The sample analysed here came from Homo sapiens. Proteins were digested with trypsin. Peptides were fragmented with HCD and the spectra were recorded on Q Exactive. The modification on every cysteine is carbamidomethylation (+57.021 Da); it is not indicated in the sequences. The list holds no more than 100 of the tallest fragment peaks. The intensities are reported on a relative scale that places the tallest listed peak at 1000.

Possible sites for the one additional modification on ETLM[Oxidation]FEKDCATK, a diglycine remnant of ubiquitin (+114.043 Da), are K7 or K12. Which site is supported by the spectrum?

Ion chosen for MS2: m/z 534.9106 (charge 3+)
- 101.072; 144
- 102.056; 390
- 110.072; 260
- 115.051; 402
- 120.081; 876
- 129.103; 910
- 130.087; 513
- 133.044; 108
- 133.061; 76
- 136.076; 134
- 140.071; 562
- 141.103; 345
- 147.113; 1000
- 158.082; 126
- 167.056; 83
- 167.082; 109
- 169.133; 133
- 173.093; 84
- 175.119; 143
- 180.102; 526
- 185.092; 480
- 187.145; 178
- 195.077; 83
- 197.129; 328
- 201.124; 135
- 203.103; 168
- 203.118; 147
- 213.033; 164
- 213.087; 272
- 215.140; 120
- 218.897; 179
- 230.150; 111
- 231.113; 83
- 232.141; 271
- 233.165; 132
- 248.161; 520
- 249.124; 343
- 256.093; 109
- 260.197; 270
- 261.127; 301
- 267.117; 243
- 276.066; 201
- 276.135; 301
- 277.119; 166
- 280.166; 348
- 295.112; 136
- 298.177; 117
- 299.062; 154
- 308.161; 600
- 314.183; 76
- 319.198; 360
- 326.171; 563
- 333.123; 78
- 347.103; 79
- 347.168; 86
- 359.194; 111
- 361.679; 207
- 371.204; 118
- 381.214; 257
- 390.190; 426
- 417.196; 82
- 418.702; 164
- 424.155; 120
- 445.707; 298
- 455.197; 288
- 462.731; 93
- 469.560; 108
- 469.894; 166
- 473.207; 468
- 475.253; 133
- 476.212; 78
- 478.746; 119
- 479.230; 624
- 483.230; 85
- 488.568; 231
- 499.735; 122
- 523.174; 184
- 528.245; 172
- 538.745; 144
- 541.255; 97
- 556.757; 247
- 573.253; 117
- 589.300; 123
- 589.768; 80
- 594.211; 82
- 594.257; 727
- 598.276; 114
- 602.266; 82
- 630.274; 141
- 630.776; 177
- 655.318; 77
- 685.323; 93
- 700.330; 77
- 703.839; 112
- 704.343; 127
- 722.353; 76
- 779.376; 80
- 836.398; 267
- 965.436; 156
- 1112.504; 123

The signal assigned to y_1+ at 147.113, y_4+ at 479.230 and y_5+ at 594.257 is compatible with K7 and not with K12. The residue carrying it is K7: ETLM[Oxidation]FEK[GG]DCATK.

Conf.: 99%
Assigned peaks:
mz,ion
102.056,a_1+
120.081,Imm-F
129.103,y_1-H2O+
130.087,y_1-NH3+
133.044,Imm-C(cam)
147.113,y_1+
203.103,a_2+
213.087,b_2-H2O+
230.150,y_2-H2O+
231.113,y_4-H2O++
248.161,y_2+
319.198,y_3+
326.171,b_3-H2O+
333.123,internal CAT
347.103,internal DCA
418.702,y_6++
424.155,internal M[Oxidation]FE
473.207,b_4-H2O+
479.230,y_4+
556.757,y_8++
594.257,y_5+
598.276,y_9-CH4SO++
630.274,y_9++
630.776,y_9++ iso1
836.398,y_6+
965.436,y_7+
1112.504,y_8+